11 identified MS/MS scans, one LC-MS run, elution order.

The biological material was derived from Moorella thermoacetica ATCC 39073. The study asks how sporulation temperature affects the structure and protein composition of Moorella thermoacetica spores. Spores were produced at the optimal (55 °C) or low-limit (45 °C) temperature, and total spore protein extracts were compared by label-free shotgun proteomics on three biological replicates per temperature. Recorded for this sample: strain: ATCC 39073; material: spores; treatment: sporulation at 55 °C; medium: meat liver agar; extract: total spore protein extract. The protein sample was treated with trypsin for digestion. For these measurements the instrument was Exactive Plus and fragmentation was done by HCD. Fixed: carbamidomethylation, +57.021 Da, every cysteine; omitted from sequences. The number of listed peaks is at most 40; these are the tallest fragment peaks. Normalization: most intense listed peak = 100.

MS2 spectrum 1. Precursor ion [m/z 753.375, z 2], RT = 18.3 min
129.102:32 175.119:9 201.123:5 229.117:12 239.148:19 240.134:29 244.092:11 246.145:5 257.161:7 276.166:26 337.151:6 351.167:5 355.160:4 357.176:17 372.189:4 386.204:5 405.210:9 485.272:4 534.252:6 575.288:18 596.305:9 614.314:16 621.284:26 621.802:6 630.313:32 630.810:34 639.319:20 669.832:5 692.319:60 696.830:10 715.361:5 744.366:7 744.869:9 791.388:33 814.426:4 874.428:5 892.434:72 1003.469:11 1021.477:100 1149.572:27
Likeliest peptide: LDQKETVASEETR
Reliability: very high, 99%
Mods: none; Formula: C61H104N18O26; Intensity explained: 85%
Annotation:
  175.119 y_1+
  276.166 y_2+
  405.210 y_3+
  534.252 y_4+
  621.284 y_5+
  692.319 y_6+
  791.388 y_7+
  892.434 y_8+
  1021.477 y_9+
  1149.572 y_10+
  575.288 y_10++
  639.319 y_11++
  696.830 y_12++
  229.117 b_2+
  357.176 b_3+
  485.272 b_4+
  614.314 b_5+
  715.361 b_6+
  814.426 b_7+
  874.428 y_8-H2O+
  1003.469 y_9-H2O+
  630.313 y_11-H2O++
  630.810 y_11-NH3++
  596.305 b_5-H2O+
  201.123 a_2+
  744.366 p-H2O++
  244.092 int. DQ
  257.161 int. QK
  372.189 int. DQK
  386.204 int. QKE
  744.869 p-H2O++ isotope

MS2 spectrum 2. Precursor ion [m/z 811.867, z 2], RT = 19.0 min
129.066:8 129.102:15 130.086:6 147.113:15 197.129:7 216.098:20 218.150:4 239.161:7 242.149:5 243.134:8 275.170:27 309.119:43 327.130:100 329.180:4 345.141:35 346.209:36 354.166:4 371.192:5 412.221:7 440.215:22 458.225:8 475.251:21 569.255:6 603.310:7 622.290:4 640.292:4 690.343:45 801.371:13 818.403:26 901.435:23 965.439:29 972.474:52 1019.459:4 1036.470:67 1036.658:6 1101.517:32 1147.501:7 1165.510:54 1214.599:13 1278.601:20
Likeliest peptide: ESQLEAM[Oxidation]QSQEAGAK
Reliability: very high, 99%
Mods: oxidation on M7; Formula: C64H107N19O28S; Intensity explained: 90%
Annotation:
  147.113 y_1+
  218.150 y_2+
  275.170 y_3+
  346.209 y_4+
  475.251 y_5+
  603.310 y_6+
  690.343 y_7+
  818.403 y_8+
  965.439 y_9+
  1036.470 y_10+
  1165.510 y_11+
  1278.601 y_12+
  345.141 b_3+
  458.225 b_4+
  129.102 y_1-H2O+
  130.086 y_1-NH3+
  329.180 y_4-NH3+
  801.371 y_8-NH3+
  901.435 y_9-CH4SO+
  972.474 y_10-CH4SO+
  1101.517 y_11-CH4SO+
  1147.501 y_11-H2O+
  1214.599 y_12-CH4SO+
  327.130 b_3-H2O+
  440.215 b_4-H2O+
  569.255 b_5-H2O+
  640.292 b_6-H2O+
  129.066 int. AG
  216.098 int. SQ
  242.149 int. QL
  243.134 int. LE
  371.192 int. QLE

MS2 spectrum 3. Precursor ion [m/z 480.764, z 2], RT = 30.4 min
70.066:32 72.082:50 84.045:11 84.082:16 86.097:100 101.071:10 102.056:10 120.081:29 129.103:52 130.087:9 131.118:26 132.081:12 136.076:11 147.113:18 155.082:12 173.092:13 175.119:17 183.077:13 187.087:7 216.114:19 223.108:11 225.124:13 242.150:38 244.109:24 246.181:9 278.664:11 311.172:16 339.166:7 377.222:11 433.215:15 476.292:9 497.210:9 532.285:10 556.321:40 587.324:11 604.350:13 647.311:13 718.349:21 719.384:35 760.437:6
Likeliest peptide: EAGVQVMVK
Reliability: very high, 99%
Mods: none; Formula: C41H73N11O13S; Intensity explained: 34%
Annotation:
  147.113 y_1+
  246.181 y_2+
  377.222 y_3+
  476.292 y_4+
  604.350 y_5+
  760.437 y_7+
  129.103 y_1-H2O+
  130.087 y_1-NH3+
  587.324 y_5-NH3+
  183.077 b_2-H2O+
  339.166 b_4-H2O+
  102.056 a_1+
  173.092 a_2+
  72.082 imm. V
  84.045 imm. E-H2O
  84.082 imm. K-NH3
  101.071 imm. Q
Likely co-fragmented peptide: GWADVSGGGR, charge 2, m/z 481.23; its peaks: y_1+ 175.119, b_2+ 244.109, y_5+ 433.215, y_6+ 532.285, y_7+ 647.311, y_8+ 718.349

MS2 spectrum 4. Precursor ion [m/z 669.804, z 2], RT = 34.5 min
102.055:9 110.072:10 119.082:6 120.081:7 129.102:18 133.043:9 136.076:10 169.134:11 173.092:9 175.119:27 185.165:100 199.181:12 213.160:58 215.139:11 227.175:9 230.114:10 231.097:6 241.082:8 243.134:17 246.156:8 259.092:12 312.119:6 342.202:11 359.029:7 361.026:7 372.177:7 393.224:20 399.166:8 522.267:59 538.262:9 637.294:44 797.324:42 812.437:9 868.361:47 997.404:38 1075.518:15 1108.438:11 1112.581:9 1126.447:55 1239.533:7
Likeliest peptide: VLEEACDEFAR
Reliability: very high, 99%
Mods: only the fixed ones; Formula: C56H87N15O21S; Intensity explained: 80%
Annotation:
  175.119 y_1+
  246.156 y_2+
  393.224 y_3+
  522.267 y_4+
  637.294 y_5+
  797.324 y_6+
  399.166 y_6++
  868.361 y_7+
  997.404 y_8+
  1126.447 y_9+
  1239.533 y_10+
  213.160 b_2+
  342.202 b_3+
  1108.438 y_9-H2O+
  185.165 a_2+
  215.139 int. LE-CO
  231.097 int. EE-CO
  241.082 int. EE-H2O
  243.134 int. LE
  259.092 int. EE
  372.177 int. LEE
  102.055 imm. E
  120.081 imm. F
  133.043 imm. C(cam)

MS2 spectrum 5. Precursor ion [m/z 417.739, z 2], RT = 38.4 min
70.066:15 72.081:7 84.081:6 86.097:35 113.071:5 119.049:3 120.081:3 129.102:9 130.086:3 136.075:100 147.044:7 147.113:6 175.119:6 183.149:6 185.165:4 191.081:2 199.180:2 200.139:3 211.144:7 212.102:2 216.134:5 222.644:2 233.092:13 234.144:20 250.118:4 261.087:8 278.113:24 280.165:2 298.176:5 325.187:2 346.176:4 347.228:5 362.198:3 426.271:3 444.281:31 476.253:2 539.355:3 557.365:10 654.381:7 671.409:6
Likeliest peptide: YNLPLSK
Reliability: very high, 99%
Mods: none; Formula: C39H63N9O11; Intensity explained: 83%
Annotation:
  147.113 y_1+
  234.144 y_2+
  347.228 y_3+
  444.281 y_4+
  222.644 y_4++
  557.365 y_5+
  671.409 y_6+
  278.113 b_2+
  129.102 y_1-H2O+
  130.086 y_1-NH3+
  216.134 y_2-H2O+
  426.271 y_4-H2O+
  539.355 y_5-H2O+
  654.381 y_6-NH3+
  261.087 b_2-NH3+
  250.118 a_2+
  183.149 int. LP-CO
  211.144 int. LP
  280.165 int. PLS-H2O
  298.176 int. PLS
  325.187 int. NLP
  70.066 imm. P
  84.081 imm. K-NH3
  86.097 imm. L/I
  136.075 imm. Y

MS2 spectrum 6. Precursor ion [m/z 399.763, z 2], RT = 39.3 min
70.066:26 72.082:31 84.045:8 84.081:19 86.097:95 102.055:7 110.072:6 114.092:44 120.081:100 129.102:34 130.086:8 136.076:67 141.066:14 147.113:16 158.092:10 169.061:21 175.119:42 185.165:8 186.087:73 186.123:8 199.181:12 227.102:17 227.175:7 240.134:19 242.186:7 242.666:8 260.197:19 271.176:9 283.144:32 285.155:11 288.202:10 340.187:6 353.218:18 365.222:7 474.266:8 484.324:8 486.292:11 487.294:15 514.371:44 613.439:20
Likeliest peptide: ANVIILR
Reliability: very high, 99%
Mods: none; Formula: C36H67N11O9; Intensity explained: 40%
Annotation:
  175.119 y_1+
  288.202 y_2+
  514.371 y_4+
  613.439 y_5+
  186.087 b_2+
  285.155 b_3+
  271.176 y_2-NH3+
  169.061 b_2-NH3+
  158.092 a_2+
  72.082 imm. V
  86.097 imm. L/I

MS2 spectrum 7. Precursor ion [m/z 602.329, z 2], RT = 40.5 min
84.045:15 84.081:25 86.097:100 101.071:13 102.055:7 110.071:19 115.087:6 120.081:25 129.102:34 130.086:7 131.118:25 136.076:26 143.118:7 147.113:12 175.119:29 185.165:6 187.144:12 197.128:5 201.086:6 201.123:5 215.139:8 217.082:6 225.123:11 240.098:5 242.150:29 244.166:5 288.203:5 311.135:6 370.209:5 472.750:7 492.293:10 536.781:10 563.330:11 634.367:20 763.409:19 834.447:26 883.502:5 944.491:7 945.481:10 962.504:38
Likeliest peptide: LQQAEAAGFIR
Reliability: very high, 99%
Mods: none; Formula: C53H86N16O16; Intensity explained: 65%; Protein: DNA topoisomerase I (Moth_0675, Q2RKN9)
Annotation:
  175.119 y_1+
  288.203 y_2+
  492.293 y_4+
  563.330 y_5+
  634.367 y_6+
  763.409 y_7+
  834.447 y_8+
  962.504 y_9+
  242.150 b_2+
  370.209 b_3+
  944.491 y_9-H2O+
  945.481 y_9-NH3+
  472.750 y_9-H2O++
  536.781 y_10-H2O++
  225.123 b_2-NH3+
  201.086 int. AE
  84.045 imm. E-H2O
  86.097 imm. L/I
  101.071 imm. Q
  102.055 imm. E
  120.081 imm. F

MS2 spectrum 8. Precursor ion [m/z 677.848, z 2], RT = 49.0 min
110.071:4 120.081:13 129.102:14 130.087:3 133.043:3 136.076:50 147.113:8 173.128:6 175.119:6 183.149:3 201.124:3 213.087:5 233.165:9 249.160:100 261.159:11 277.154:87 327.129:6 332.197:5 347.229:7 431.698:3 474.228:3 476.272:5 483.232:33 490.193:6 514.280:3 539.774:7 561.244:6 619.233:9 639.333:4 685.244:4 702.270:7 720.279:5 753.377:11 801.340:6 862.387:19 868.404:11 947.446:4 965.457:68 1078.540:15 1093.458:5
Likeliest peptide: YLLPDNYETVK
Reliability: very high, 99%
Mods: none; Formula: C63H95N13O20; Intensity explained: 82%
Annotation:
  147.113 y_1+
  347.229 y_3+
  476.272 y_4+
  639.333 y_5+
  753.377 y_6+
  868.404 y_7+
  965.457 y_8+
  483.232 y_8++
  1078.540 y_9+
  539.774 y_9++
  277.154 b_2+
  129.102 y_1-H2O+
  130.087 y_1-NH3+
  947.446 y_8-H2O+
  474.228 y_8-H2O++
  249.160 a_2+
  173.128 int. TV-CO
  201.124 int. TV
  213.087 int. PD
  327.129 int. PDN
  490.193 int. PDNY
  619.233 int. PDNYE
  720.279 int. PDNYET
  136.076 imm. Y

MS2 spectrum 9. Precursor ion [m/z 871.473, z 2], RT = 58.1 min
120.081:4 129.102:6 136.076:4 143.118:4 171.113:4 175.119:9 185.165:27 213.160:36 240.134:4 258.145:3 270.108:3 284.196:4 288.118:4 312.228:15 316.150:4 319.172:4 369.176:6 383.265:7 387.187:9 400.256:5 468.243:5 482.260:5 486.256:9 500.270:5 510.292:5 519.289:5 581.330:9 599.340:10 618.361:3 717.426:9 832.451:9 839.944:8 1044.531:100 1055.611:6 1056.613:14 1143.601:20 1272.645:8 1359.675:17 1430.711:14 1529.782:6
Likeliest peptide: VIVASEVPDDVVSLGSR
Reliability: very high, 99%
Mods: none; Formula: C75H128N20O27; Intensity explained: 81%; Protein: Transcription elongation factor GreA (greA, Q2RM50)
Annotation:
  175.119 y_1+
  319.172 y_3+
  519.289 y_5+
  618.361 y_6+
  717.426 y_7+
  832.451 y_8+
  1044.531 y_10+
  1143.601 y_11+
  1272.645 y_12+
  1359.675 y_13+
  1430.711 y_14+
  1529.782 y_15+
  213.160 b_2+
  312.228 b_3+
  383.265 b_4+
  599.340 b_6+
  581.330 b_6-H2O+
  185.165 a_2+
  143.118 int. VA-CO
  171.113 int. VA
  240.134 int. VAS-H2O
  258.145 int. VAS
  270.108 int. ASE-H2O
  284.196 int. IVA
  288.118 int. ASE
  316.150 int. SEV
  387.187 int. VASE

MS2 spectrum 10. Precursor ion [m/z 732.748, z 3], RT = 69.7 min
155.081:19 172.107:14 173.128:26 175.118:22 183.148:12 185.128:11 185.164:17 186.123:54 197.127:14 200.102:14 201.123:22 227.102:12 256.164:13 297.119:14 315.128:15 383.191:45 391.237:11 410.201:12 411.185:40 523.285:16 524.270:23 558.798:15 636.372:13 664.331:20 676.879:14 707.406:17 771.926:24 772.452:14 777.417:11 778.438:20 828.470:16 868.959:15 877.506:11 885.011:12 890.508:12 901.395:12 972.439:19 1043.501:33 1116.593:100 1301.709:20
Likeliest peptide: QADILIAAVGKPELITGDMIK
Reliability: very high, 99%
Mods: none; Formula: C98H170N24O30S; Intensity explained: 64%; Protein: Bifunctional protein FolD (folD, Q2RIB4)
Annotation:
  391.237 y_3+
  664.331 y_6+
  777.417 y_7+
  1116.593 y_10+
  558.798 y_10++
  1301.709 y_12+
  771.926 y_15++
  828.470 y_16++
  885.011 y_17++
  200.102 b_2+
  315.128 b_3+
  297.119 b_3-H2O+
  410.201 b_4-H2O+
  411.185 b_4-NH3+
  523.285 b_5-H2O+
  524.270 b_5-NH3+
  636.372 b_6-H2O+
  707.406 b_7-H2O+
  778.438 b_8-H2O+
  877.506 b_9-H2O+
  172.107 a_2+
  185.128 int. IA
  186.123 int. GK
  227.102 int. PE
  256.164 int. IAA

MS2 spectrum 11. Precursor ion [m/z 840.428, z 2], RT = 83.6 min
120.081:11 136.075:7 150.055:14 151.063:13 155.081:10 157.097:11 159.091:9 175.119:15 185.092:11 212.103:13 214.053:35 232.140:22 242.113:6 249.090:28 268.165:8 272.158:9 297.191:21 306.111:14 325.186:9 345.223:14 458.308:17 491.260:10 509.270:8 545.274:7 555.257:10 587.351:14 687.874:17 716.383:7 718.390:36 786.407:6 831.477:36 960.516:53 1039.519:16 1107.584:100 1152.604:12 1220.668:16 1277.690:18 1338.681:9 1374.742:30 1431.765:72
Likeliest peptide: TM[Oxidation]GPGLFEIMELLGR
Reliability: very high, 99%
Mods: oxidation on M2; Formula: C74H122N18O22S2; Intensity explained: 77%
Annotation:
  175.119 y_1+
  232.140 y_2+
  345.223 y_3+
  458.308 y_4+
  587.351 y_5+
  718.390 y_6+
  831.477 y_7+
  960.516 y_8+
  1107.584 y_9+
  1220.668 y_10+
  1277.690 y_11+
  1374.742 y_12+
  687.874 y_12++
  1431.765 y_13+
  716.383 y_13++
  249.090 b_2+
  306.111 b_3+
  185.092 b_2-CH4SO+
  242.113 b_3-CH4SO+
  509.270 b_6-CH4SO+
  555.257 b_6-H2O+
  155.081 int. GP
  212.103 int. GPG
  268.165 int. PGL
  325.186 int. GPGL
  120.081 imm. F